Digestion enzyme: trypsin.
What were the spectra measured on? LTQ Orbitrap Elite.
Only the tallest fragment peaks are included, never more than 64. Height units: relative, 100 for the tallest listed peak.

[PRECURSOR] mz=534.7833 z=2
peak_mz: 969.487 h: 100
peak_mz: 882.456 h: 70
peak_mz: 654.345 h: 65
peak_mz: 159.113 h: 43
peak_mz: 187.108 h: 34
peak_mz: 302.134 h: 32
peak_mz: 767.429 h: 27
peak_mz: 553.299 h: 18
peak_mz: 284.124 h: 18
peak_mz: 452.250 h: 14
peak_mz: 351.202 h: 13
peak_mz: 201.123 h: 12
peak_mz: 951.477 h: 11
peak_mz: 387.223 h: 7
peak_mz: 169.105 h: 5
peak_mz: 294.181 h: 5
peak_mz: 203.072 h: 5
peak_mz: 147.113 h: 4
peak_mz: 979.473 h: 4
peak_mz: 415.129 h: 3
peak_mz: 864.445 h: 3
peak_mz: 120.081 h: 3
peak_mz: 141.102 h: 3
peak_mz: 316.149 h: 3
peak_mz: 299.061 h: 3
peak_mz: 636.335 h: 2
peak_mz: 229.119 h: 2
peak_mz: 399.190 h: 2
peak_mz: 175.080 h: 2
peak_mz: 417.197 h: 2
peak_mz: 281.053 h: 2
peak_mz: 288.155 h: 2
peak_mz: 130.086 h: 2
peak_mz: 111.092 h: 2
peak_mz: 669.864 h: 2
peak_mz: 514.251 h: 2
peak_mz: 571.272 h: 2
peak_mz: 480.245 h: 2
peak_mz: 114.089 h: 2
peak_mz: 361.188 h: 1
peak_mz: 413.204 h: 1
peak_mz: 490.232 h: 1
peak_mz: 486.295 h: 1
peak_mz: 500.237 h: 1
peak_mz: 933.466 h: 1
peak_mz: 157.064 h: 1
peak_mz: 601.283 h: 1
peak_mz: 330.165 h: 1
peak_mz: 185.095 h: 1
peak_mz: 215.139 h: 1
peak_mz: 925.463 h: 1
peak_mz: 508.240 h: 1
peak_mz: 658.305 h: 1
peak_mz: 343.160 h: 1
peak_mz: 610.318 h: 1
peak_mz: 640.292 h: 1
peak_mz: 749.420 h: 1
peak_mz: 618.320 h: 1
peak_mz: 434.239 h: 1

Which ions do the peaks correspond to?
y9 = 969.487 | y8 = 882.456 | y6 = 654.345 | a2 = 159.113 | b2 = 187.108 | b3 = 302.134 | y7 = 767.429 | y5 = 553.299 | b3-H2O = 284.124 | y4 = 452.250 | y3 = 351.202 | int(DI-CO) = 201.123 | y9-H2O = 951.477 | y2 = 294.181 | y1 = 147.113 | y8-H2O = 864.445 | immonium F = 120.081 | int(SDI) = 316.149 | y6-H2O = 636.335 | int(DI) = 229.119 | int(SDIT) = 417.197 | y1-NH3 = 130.086 | int(DIT) = 330.165 | int(IT) = 215.139 | y7-H2O = 749.420 | y4-H2O = 434.239

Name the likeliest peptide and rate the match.
- VSDITTTGFK [99%]

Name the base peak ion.
For m/z 969.487, the assignment is y9: the last 9 residues (SDITTTGFK), charge 1+.

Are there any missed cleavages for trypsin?
The peptide contains none.

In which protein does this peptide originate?
H-type lectin domain-containing protein (POCTA_138.1.T0940066, A0A8S1WJM2, Paramecium octaurelia), residues 84 to 93 (shared; other genes: 6).